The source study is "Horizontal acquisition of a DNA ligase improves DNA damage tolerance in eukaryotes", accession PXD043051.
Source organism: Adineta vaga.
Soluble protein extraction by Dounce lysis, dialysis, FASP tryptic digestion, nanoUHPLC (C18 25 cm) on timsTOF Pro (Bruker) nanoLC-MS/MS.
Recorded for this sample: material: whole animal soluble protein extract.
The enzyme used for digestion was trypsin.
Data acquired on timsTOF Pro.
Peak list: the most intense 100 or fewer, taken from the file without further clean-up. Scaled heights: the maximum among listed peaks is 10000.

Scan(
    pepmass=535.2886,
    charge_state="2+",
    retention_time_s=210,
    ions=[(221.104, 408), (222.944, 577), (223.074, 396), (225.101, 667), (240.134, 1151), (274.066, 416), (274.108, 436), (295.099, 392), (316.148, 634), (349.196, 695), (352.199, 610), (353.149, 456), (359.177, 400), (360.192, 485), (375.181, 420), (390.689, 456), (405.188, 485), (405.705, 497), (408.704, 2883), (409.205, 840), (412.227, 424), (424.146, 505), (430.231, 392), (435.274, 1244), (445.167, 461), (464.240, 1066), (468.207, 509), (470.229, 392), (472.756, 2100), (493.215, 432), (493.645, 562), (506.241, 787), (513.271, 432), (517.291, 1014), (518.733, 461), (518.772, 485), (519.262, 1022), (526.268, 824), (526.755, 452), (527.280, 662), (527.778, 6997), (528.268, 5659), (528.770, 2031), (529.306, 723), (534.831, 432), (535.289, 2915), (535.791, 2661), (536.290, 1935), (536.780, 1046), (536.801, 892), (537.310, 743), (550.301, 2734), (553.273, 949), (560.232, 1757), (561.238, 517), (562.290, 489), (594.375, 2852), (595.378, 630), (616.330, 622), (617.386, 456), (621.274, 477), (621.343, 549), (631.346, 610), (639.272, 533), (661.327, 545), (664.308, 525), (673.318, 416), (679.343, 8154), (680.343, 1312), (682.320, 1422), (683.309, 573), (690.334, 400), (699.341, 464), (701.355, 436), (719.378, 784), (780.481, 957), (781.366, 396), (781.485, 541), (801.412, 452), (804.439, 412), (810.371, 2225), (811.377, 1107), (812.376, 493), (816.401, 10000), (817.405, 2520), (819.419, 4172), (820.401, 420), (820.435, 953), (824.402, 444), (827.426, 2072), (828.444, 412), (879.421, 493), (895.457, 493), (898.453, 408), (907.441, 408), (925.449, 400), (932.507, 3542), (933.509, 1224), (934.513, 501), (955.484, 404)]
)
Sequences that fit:
- HLTSNEQLK - 99%
Formula: C45H76N14O16; Backbone bonds with an ion: 7 of 8; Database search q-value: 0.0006; Measured neutral mass: 1068.563 Da; Stretches of unproven order: L8-K9
Fragment assignments: y7+ (819.419); y8+ (932.507); precursor++ (535.289); precursor++ 13C (535.791); b7+ (810.371); precursor++ 13C2 (536.290); b6+ (682.320); y8+ 13C (933.509); b7+ 13C (811.377); y4+ (517.291); b5+ (553.273); b3+ (352.199); y5+ (631.346); b6-H2O+ (664.308); y8+ 13C2 (934.513); b7+ 13C2 (812.376); y7-H2O+ (801.412); y6-NH3+ (701.355)